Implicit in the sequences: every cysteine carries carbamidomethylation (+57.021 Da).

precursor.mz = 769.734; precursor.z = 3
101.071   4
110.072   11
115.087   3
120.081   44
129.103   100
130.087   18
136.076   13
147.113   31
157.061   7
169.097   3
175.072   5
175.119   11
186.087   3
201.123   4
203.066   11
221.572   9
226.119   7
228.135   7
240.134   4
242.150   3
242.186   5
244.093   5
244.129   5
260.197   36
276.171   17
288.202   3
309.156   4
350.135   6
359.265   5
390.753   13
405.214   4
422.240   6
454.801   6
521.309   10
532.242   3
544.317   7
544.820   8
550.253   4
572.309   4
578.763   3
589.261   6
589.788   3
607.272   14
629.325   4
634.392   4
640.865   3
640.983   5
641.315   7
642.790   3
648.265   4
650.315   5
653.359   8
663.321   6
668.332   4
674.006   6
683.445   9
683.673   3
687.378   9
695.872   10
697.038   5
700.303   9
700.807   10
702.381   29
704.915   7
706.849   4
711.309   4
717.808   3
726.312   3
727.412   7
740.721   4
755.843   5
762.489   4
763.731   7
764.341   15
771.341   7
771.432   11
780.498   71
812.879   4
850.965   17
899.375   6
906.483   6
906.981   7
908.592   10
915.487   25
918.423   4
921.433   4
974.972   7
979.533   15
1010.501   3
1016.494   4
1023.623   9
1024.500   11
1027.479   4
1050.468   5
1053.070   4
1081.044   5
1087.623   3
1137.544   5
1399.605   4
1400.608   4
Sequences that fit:
1. SDFKEYEKEQDKPPNLVLK	0.99
Monoisotopic mass: 2306.1794 Da | Cleavages seen: 16 of 18 | From protein: Peptidyl-prolyl cis-trans isomerase-like 4 (PPIL4, Q8WUA2) | Location: 334-352 | Measured neutral mass: 2306.180 Da | Order not shown by the fragments: Y6-E7, P14-N15
Fragment matches: {"y1": 147.11, "y2": 260.20, "y3": 359.27, "y6": 683.45, "y7": 780.50, "y7++": 390.75, "y8": 908.59, "y8++": 454.80, "y9": 1023.62, "y11++": 640.87, "y12++": 704.92, "y14++": 850.97, "y15++": 915.49, "y16++": 979.53, "y16+++": 653.36, "y17++": 1053.07, "y17+++": 702.38, "y18+++": 740.72, "b2": 203.07, "b3": 350.14, "b5": 607.27, "b7": 899.38, "b8": 1027.48, "b9++": 578.76, "b10++": 642.79, "b11": 1399.61, "b11++": 700.30, "b13++": 812.88, "b15++": 918.42, "b16++": 974.97, "b17++": 1024.50, "b18++": 1081.04, "y1-H2O": 129.10, "y1-NH3": 130.09, "y2-H2O": 242.19, "y15-H2O++": 906.48, "y15-NH3++": 906.98, "b5-H2O": 589.26, "b12-NH3++": 755.84, "a2": 175.07, "p-H2O+++": 763.73, "int. NL": 228.14, "int. QD": 244.09, "int. DK": 244.13, "int. FK": 276.17, "int. PPN": 309.16, "int. FKE": 405.21, "int. PPNL": 422.24, "int. PPNLV": 521.31, "int. KEYE": 550.25, "int. PPNLVL": 634.39, "imm. Q": 101.07, "imm. F": 120.08, "imm. Y": 136.08, "b11++ M+1": 700.81, "b11 M+1": 1400.61}

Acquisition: The origin of the sample is Homo sapiens. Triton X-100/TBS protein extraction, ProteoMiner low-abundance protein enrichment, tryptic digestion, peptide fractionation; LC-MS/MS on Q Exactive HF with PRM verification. Sample details: material: bladder tissue; method: LC-MS/MS, Q Exactive HF. Protease: trypsin. How were the ions fragmented? By HCD.